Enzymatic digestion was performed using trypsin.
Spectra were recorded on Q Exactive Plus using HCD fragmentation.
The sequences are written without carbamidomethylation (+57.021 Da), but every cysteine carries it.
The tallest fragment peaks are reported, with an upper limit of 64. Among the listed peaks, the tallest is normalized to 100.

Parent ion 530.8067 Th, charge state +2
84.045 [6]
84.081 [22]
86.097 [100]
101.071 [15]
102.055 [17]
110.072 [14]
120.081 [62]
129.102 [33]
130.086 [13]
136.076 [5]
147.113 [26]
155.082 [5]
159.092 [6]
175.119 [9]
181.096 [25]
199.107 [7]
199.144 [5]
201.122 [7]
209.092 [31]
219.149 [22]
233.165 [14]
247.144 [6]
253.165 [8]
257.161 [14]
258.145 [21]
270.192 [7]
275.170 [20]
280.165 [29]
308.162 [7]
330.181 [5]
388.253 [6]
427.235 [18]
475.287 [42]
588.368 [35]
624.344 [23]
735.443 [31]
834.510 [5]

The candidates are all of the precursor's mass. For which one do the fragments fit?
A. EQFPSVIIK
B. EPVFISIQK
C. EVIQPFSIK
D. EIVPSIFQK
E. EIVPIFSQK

Selected: B, EPVFISIQK. b and y ions with a match: 1 for A, 7 for B, 1 for C, 2 for D and 2 for E.

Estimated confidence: confident, 99%
Peaks accounted for:
  147.113 y1
  275.170 y2
  388.253 y3
  475.287 y4
  588.368 y5
  735.443 y6
  834.510 y7
  129.102 y1-H2O
  130.086 y1-NH3
  257.161 y2-H2O
  258.145 y2-NH3
  209.092 b2-H2O
  308.162 b3-H2O
  102.055 a1
  199.107 a2
  201.122 IS internal
  219.149 VF-CO internal
  247.144 VF internal
  84.045 imm(E-H2O)
  84.081 imm(K-NH3)
  86.097 imm(L/I)
  101.071 imm(Q)
  120.081 imm(F)